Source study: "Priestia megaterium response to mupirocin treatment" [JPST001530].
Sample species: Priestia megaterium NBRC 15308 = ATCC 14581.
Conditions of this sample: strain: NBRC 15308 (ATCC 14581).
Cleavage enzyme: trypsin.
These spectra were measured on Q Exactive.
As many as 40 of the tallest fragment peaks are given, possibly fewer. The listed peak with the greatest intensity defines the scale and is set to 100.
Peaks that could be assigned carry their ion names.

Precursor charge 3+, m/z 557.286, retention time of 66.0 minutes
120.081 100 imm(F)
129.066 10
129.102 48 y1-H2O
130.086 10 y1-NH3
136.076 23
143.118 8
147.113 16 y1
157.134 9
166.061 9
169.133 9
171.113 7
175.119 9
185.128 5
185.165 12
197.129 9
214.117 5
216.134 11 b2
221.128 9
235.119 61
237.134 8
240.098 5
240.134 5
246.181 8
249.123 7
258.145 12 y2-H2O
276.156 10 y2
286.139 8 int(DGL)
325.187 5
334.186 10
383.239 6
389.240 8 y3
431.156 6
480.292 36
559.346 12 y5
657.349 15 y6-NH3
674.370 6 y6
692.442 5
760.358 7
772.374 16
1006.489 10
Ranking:
#1 SKTFQEQFDGLIEK (0.90)
Mods: none; Chemical formula: C75H116N18O25; Theoretical neutral mass: 1668.8359 Da; Intensity explained: 44%; Bond coverage: 6 of 13